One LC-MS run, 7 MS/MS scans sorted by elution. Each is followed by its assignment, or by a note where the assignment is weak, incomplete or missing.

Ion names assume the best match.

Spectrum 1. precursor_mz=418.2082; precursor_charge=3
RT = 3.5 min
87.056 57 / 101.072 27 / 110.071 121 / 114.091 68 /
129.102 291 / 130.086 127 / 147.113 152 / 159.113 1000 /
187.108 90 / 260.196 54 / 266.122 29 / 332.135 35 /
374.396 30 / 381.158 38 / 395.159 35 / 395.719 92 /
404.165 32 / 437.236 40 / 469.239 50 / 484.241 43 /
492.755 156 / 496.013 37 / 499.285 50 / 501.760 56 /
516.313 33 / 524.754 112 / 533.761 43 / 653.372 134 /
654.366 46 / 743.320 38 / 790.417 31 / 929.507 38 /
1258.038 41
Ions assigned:
147.113,y(1) +K
260.196,y(2) +L
516.313,y(4) +QQ
653.372,y(5) +H
395.719,y(6)(2+) +H
469.239,y(7)(2+) +M(+15.99)
533.761,y(8)(2+) +E
187.108,b(2) +SV
129.102,y(1)-H2O
130.086,y(1)-NH3
499.285,y(4)-NH3
437.236,y(7)-CH4SO(2+)
501.760,y(8)-CH4SO(2+)
524.754,y(8)-H2O(2+)
159.113,a(2)
266.122,int. HQ
110.071,imm. H
Peptide call: SVEM(+15.99)HHQQLK (confidence 99%)
Elemental formula: C52H85N17O17S | Precursor mass error: -0.2 ppm | Explained intensity: 77% | Protein: Elongation factor 1-alpha (ASPBRDRAFT_180763, A0A1L9UG37) | Position in protein: 290-299 | Stretches of unproven order: S1-V2

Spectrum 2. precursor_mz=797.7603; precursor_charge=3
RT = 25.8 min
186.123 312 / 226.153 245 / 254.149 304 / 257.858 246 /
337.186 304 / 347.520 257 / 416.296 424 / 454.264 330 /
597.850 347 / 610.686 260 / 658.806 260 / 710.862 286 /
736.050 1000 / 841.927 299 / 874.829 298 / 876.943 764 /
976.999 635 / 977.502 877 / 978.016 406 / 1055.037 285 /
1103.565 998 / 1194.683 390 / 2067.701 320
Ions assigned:
416.296,y(3) +KLR
1194.683,y(10)
597.850,y(10)(2+)
876.943,y(15)(2+)
976.999,y(17)(2+) +TV
1055.037,y(19)(2+) +GV
1103.565,y(20)(2+) +P
736.050,y(20)(3+)
186.123,b(2) +GK
226.153,int. KP
254.149,int. PGV
454.264,int. PDKL
977.502,y(17)(2+) 13C
Peptide call: GKPGVTVAQDDEPKNLNPDKLR (confidence 90%)
Elemental formula: C102H171N31O35 | Precursor mass error: +1.5 ppm | Explained intensity: 70% | Protein: acetyl-CoA C-acetyltransferase (ASPBRDRAFT_54834, A0A1L9UIZ2) | Position in protein: 213-234 | Stretches of unproven order: G1-K2, G4-V5, T6-V7, A8-E12, P13-D19, K20-R22

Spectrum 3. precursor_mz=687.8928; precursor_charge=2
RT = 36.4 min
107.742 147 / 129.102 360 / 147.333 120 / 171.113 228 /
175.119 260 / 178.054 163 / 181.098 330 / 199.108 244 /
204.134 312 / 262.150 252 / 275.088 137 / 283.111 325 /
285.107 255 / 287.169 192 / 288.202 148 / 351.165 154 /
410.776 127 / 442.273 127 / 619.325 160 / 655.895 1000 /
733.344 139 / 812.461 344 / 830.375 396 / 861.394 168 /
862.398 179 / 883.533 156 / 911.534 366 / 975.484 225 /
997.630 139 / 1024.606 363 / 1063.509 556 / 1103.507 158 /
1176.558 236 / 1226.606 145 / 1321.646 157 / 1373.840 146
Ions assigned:
204.134,y(2) +GK
351.165,y(3) +M(+15.99)
812.461,b(8)
911.534,b(9) +V
1024.606,b(10) +L
129.102,y(1)-H2O
287.169,y(3)-CH4SO
883.533,a(9)
655.895,parent-CH4SO(2+)
Peptide call: LSLRGEGVVLM(+15.99)GK (confidence 90%)
Elemental formula: C59H107N17O18S | Precursor mass error: +0.7 ppm | Explained intensity: 36% | Protein: 60S acidic ribosomal protein P0 (ASPBRDRAFT_120598, A0A1L9UU18) | Position in protein: 43-55 | Stretches of unproven order: L1-V8, G12-K13

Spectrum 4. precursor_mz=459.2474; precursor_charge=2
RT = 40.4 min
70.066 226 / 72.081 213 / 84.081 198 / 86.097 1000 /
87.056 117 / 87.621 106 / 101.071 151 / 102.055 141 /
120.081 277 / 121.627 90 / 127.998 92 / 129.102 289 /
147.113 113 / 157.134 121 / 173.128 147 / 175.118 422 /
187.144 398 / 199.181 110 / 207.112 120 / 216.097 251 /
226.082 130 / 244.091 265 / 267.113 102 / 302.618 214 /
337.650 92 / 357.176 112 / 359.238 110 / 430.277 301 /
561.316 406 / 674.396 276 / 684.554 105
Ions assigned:
175.118,y(1) +R
359.238,y(3) +LA
430.277,y(4) +A
561.316,y(5) +M
674.396,y(6) +L
244.091,b(2) +NE
357.176,b(3) +L
226.082,b(2)-H2O
87.056,a(1)
216.097,a(2)
86.097,imm. L/I
102.055,imm. E
Peptide call: NELMALAR (confidence 99%)
Elemental formula: C38H68N12O12S | Precursor mass error: +0.2 ppm | Explained intensity: 53% | Protein: Stress response protein ish1 (ASPBRDRAFT_125142, A0A1L9UJN0) | Position in protein: 240-247 | Stretches of unproven order: N1-E2, L6-A7

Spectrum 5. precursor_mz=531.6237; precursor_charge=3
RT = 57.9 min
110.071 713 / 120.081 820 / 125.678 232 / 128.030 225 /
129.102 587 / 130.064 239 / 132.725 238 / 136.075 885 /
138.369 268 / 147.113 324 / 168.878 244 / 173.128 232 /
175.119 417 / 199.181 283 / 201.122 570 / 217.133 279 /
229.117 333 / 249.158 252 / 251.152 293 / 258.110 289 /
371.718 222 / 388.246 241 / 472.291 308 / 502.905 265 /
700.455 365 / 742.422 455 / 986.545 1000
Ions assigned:
147.113,y(1) +K
742.422,y(6)
371.718,y(6)(2+)
986.545,y(8) +PF
229.117,b(2) +VE
129.102,y(1)-H2O
201.122,a(2)
251.152,int. LH
258.110,int. EQ
110.071,imm. H
120.081,imm. F
Peptide call: VEQLHPFPWAQLK (confidence 90%)
Elemental formula: C77H113N19O18 | Precursor mass error: -1.1 ppm | Explained intensity: 53% | Protein: 2-oxoglutarate dehydrogenase, mitochondrial (ASPBRDRAFT_43970, A0A1L9UH99) | Position in protein: 953-965 | Stretches of unproven order: V1-E2, Q3-H5, P6-F7, P8-L12

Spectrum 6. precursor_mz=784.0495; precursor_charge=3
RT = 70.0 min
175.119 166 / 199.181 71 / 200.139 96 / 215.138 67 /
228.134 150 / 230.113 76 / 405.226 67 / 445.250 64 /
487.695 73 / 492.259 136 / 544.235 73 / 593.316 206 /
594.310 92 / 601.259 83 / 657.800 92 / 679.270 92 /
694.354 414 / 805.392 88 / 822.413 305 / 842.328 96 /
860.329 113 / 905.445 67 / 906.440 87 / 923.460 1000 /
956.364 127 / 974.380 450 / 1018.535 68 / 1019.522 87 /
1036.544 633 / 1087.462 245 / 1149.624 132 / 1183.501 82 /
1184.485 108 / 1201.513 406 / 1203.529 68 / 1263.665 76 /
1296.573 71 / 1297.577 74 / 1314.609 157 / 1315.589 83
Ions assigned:
175.119,y(1) +R
405.226,y(3) +MV
492.259,y(4) +S
593.316,y(5) +T
694.354,y(6) +T
822.413,y(7) +Q
923.460,y(8) +T
1036.544,y(9) +I
1149.624,y(10) +I
1263.665,y(11) +N
860.329,b(7)
974.380,b(8) +N
487.695,b(8)(2+)
1087.462,b(9) +L
544.235,b(9)(2+)
1201.513,b(10) +N
601.259,b(10)(2+)
1314.609,b(11) +I
657.800,b(11)(2+)
805.392,y(7)-NH3
905.445,y(8)-H2O
906.440,y(8)-NH3
1018.535,y(9)-H2O
1019.522,y(9)-NH3
679.270,b(6)-H2O
842.328,b(7)-H2O
956.364,b(8)-H2O
1183.501,b(10)-H2O
1184.485,b(10)-NH3
1296.573,b(11)-H2O
1297.577,b(11)-NH3
200.139,int. NL-CO
215.138,int. IT
228.134,int. NL
230.113,int. TQ
Peptide call: ESLHDDYNLNIITQTTSMVR (confidence 99%)
Elemental formula: C99H160N28O36S | Precursor mass error: -0.2 ppm | Explained intensity: 94% | Protein: Nephrocystin 3-like N-terminal domain-containing protein (ASPBRDRAFT_162737, A0A1L9U5M6) | Position in protein: 1663-1682 | Stretches of unproven order: E1-Y7, M18-V19

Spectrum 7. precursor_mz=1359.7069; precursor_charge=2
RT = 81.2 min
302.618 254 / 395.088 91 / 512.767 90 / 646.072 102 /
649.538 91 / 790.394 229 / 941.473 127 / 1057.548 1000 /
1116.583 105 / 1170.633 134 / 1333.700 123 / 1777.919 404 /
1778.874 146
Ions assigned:
790.394,y(8)
1057.548,y(11) +PGI
1170.633,y(12) +L
1333.700,y(13) +Y
1777.919,y(17)
941.473,b(10)
Peptide call: AAQGQSGIVEPTFVYLPGIAGGEEISK (confidence 60%) or something unlisted (confidence 40%)

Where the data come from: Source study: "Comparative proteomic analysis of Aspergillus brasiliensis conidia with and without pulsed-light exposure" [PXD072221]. The sample originates from Aspergillus brasiliensis CBS 101740. Sample conditions: strain: CBS 101740; material: conidia; treatment: pulsed light; dose: 1.24 J/cm2. Proteins were subjected to digestion with trypsin. Data acquired on Q Exactive HF.